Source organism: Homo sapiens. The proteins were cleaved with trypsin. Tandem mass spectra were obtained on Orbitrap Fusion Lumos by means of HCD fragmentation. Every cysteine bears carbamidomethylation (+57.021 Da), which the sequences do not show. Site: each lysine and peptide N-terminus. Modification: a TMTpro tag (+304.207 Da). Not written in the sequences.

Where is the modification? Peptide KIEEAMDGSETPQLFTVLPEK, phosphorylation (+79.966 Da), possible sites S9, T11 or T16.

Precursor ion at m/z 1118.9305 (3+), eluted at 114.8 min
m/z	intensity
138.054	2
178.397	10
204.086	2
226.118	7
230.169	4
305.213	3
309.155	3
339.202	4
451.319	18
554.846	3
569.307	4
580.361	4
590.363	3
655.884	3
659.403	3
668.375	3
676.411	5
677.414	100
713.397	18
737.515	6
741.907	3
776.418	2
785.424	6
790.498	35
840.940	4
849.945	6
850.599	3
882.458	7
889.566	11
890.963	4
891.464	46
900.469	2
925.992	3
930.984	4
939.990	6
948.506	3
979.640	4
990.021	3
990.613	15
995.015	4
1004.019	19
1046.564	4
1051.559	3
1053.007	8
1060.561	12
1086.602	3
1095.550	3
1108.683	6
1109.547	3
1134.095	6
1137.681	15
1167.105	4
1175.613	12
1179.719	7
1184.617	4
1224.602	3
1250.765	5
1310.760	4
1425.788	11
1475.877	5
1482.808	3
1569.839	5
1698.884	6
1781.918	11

The signal assigned to b9++ at 785.424, b10++ at 849.945 and b10 at 1698.884 is compatible with T11 and not with S9. The modification must be on T11, not on T16, to fit y6 at 990.613, b13++ at 1053.007 and y7 at 1137.681. Assigned site T11: KIEEAMDGSET(+79.97)PQLFTVLPEK.

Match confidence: very high
Fragment matches: 451.319 -> y1 +K; 580.361 -> y2 +E; 677.414 -> y3 +P; 790.498 -> y4 +L; 889.566 -> y5 +V; 990.613 -> y6 +T; 1137.681 -> y7 +F; 1250.765 -> y8 +L; 1475.877 -> y10 +PQ; 737.515 -> b1 +K; 850.599 -> b2 +I; 979.640 -> b3 +E; 1108.683 -> b4 +E; 554.846 -> b4++; 1179.719 -> b5 +A; 590.363 -> b5++; 1310.760 -> b6 +M; 655.884 -> b6++; 1425.788 -> b7 +D; 713.397 -> b7++; 1482.808 -> b8 +G; 741.907 -> b8++; 1569.839 -> b9 +S; 785.424 -> b9++; 1698.884 -> b10 +E; 849.945 -> b10++; 1053.007 -> b13++ +T(+79.97)PQ; 1109.547 -> b14++ +L; 659.403 -> y3-H2O; 776.418 -> b9-H2O++; 840.940 -> b10-H2O++; 1781.918 -> b11-H3PO4; 891.464 -> b11-H3PO4++; 939.990 -> b12-H3PO4++; 1004.019 -> b13-H3PO4++; 1060.561 -> b14-H3PO4++; 1134.095 -> b15-H3PO4++; 1184.617 -> b16-H3PO4++; 1224.602 -> b16-H2O++; 226.118 -> internal PQ; 339.202 -> internal PQL; 305.213 -> cleaved tag